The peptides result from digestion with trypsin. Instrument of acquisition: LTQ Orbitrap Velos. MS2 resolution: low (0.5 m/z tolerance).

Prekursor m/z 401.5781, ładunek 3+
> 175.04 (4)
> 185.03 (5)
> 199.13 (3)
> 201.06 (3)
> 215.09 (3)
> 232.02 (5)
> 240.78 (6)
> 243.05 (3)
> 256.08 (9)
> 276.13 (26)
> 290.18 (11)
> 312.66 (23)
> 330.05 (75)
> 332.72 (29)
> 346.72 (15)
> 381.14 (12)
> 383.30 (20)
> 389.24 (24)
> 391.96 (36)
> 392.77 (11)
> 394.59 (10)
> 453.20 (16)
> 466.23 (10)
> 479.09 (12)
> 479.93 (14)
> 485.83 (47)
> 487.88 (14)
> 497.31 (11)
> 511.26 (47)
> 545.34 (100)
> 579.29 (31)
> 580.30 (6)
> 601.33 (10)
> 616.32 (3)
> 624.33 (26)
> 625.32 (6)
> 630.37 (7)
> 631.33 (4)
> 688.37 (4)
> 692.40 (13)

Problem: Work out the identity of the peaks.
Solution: y4 511.26, y4^2+ 256.08, y5 +L 624.33, y5^2+ 312.66, y8^2+ +R[Label:13C(6)15N(4)]LA 487.88, y9^2+ +D 545.34, b5 579.29, b5^2+ 290.18, b6 +L 692.40, b6^2+ 346.72, y3-NH3 381.14, a2 201.06, b5 isotope 580.30, y5 isotope 625.32

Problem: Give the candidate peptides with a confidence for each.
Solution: IDR[Label:13C(6)15N(4)]LALLNEK[Label:13C(6)15N(2)]
Probability correct: 0.98
Alternative assignments: none found

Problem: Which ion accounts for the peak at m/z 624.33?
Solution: m/z 624.33 is due to y5, that is, the last 5 residues (LLNEK), charge 1+.

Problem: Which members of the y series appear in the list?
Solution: y4, y5, y8 and y9.

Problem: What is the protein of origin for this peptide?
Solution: Nuclear mitotic apparatus protein 1 (NUMA1, Q14980), residues 258 to 267.

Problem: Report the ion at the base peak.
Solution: m/z 545.34 corresponds to y9^2+, i.e. the last 9 residues (DRLALLNEK), charge 2+.